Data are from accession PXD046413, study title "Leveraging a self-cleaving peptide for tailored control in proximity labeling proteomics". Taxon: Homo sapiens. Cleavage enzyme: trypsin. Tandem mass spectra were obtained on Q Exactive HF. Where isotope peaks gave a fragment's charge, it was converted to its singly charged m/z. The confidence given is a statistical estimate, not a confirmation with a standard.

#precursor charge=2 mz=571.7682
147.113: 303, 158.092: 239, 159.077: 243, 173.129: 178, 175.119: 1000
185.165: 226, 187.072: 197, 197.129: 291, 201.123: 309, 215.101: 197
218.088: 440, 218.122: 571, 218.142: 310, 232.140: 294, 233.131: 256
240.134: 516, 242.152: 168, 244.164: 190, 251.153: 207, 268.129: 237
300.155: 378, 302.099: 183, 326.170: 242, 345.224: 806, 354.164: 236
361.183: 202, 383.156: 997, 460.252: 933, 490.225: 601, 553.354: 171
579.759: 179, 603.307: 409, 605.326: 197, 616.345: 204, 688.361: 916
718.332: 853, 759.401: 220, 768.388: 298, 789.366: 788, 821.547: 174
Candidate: (-17.03)-QEIADIEEGR
Match confidence: 99%
Molecular formula: C47H75N13O20 | Calculated monoisotopic mass: 1141.5251 Da | Error: -2.9 ppm | Bond coverage: 7 of 9 | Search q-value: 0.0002 | From protein: Glycine dehydrogenase (decarboxylating), mitochondrial (GLDC, P23378) | Organism: Homo sapiens | Stretches of unproven order: Q1-I3
Ion assignments: 158.09 y(1)-NH3, 175.12 y(1), 232.14 y(2), 300.16 internal-IAD, 326.17 a(3), 354.16 b(3), 361.18 y(3), 490.23 y(4), 603.31 y(5), 718.33 y(6), 789.37 y(7)